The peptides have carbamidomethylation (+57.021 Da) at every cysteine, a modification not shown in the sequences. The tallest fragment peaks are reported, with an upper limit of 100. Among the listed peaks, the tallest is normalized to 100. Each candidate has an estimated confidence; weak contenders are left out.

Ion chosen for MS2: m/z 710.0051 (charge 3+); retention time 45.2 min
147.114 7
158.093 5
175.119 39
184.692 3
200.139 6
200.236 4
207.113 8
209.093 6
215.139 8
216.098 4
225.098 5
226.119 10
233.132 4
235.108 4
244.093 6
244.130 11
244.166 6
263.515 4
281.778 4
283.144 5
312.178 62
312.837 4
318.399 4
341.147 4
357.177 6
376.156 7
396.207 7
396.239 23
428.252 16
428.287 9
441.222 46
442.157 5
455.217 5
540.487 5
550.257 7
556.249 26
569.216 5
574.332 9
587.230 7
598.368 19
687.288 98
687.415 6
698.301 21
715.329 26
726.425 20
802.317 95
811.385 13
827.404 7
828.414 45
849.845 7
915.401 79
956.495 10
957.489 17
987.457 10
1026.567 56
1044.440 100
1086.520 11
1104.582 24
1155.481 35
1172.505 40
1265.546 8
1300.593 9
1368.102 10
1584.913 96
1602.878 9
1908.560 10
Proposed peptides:
  KDDLNELKQELDMDEHR (0.99)
Modified residues: none
Molecular formula: C87H142N26O34S
Precursor mass error: +1.5 ppm
Bond coverage: 12 of 16
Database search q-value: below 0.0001
Measured neutral mass: 2126.993 Da
Order taken from the database: K1-D2, D3-E6
Marked peaks: 175.12 (y1) | 312.18 (y2) | 441.22 (y3) | 556.25 (y4) | 687.29 (y5) | 802.32 (y6) | 915.40 (y7) | 1044.44 (y8) | 1172.51 (y9) | 1300.59 (y10) | 244.13 (b2) | 715.33 (b6) | 828.41 (b7) | 956.50 (b8) | 158.09 (y1-NH3) | 1155.48 (y9-NH3) | 226.12 (b2-H2O) | 341.15 (b3-H2O) | 455.22 (b4-NH3) | 698.30 (b6-NH3) | 811.39 (b7-NH3) | 216.10 (int. NE-CO) | 244.09 (int. NE) | 357.18 (int. LNE)
Further peaks fit a co-eluting peptide: RSQLIQYSQPNQINLTAR (3+), giving 574.33 (y5) | 598.37 (b5) | 687.42 (y6) | 726.43 (b6) | 1026.57 (y9) | 1104.58 (b9)

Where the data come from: Derived from Schistosoma mansoni. Recorded for this sample: material: esophageal fragment; time: adult, 45 days after mouse infection. Proteins were cut into peptides with trypsin.